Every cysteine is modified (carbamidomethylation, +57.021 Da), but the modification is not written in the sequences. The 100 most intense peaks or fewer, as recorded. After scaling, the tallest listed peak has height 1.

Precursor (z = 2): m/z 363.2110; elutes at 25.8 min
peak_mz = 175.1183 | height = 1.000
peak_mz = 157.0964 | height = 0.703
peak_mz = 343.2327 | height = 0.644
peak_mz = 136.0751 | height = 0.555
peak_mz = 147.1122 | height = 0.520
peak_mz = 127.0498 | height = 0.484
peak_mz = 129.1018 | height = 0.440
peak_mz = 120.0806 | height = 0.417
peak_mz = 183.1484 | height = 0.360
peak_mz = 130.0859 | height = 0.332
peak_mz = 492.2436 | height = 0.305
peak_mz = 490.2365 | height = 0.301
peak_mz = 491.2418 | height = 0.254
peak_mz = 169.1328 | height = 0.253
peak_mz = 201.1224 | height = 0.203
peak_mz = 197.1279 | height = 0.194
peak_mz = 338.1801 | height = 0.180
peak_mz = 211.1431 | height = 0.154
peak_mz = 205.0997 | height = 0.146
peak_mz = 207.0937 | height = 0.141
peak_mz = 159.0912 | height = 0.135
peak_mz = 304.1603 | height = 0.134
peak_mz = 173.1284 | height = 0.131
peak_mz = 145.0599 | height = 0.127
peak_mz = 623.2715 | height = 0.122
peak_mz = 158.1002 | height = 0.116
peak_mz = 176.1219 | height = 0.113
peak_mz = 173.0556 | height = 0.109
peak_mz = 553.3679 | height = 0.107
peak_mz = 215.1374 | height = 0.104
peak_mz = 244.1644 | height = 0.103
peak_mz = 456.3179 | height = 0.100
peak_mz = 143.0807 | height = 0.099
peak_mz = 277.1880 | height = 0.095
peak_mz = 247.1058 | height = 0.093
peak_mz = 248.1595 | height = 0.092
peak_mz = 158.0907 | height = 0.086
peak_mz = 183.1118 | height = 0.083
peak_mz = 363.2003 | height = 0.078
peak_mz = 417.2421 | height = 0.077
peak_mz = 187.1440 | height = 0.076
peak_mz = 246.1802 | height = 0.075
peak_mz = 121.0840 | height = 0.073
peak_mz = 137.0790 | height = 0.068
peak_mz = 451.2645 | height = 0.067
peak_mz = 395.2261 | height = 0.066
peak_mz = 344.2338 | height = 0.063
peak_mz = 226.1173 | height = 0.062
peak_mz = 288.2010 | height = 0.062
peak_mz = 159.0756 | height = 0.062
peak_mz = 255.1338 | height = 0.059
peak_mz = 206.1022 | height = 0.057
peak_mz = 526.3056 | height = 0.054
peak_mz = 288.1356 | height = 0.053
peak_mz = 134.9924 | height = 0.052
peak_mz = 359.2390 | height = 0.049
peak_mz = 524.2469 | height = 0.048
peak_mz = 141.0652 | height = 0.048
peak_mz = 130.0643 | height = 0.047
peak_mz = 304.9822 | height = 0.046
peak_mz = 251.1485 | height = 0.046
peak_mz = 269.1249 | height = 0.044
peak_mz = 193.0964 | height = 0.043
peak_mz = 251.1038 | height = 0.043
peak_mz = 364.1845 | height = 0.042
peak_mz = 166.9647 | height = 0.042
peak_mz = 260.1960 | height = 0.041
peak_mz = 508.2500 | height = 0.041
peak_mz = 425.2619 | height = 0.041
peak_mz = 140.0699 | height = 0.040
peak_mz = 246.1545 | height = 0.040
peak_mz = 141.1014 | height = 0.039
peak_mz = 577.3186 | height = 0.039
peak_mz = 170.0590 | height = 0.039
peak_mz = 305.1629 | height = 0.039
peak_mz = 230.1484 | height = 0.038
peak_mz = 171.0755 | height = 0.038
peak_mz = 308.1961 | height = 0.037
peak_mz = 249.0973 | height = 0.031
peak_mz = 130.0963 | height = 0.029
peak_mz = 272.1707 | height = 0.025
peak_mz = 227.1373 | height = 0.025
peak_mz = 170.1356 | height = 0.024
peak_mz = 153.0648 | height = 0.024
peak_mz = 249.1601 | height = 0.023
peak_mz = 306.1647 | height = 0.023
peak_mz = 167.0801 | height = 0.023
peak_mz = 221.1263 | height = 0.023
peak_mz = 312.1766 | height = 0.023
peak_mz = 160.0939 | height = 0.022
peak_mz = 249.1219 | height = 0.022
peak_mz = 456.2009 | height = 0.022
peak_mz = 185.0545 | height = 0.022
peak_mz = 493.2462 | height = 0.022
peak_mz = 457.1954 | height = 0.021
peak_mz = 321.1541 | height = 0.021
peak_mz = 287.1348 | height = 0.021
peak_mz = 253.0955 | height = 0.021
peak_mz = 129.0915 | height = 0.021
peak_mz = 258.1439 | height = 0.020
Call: GDPLPVK
Confidence: 95%
Modifications: none
Chemical formula: C33H56N8O10
Calculated monoisotopic mass: 724.4119 Da
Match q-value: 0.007
Species: Mus musculus
Precursor neutral mass: 724.407 Da
Assignments:
ion	m/z
y1-H2O	129.1018
y1-NH3	130.0859
a2	145.0599
y1	147.1122
b2	173.0556
y2	246.1802
y5^2+	277.1880
y3	343.2327
y3 M+1	344.2338
y4	456.3179
y5	553.3679

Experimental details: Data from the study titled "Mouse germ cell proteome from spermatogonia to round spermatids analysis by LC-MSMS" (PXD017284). Source species: Mus musculus. Experimental condition: material: male germ cells; fraction: fraction 1. Digestion of the proteins employed trypsin. The instrument was Q Exactive HF, and the fragmentation method was HCD.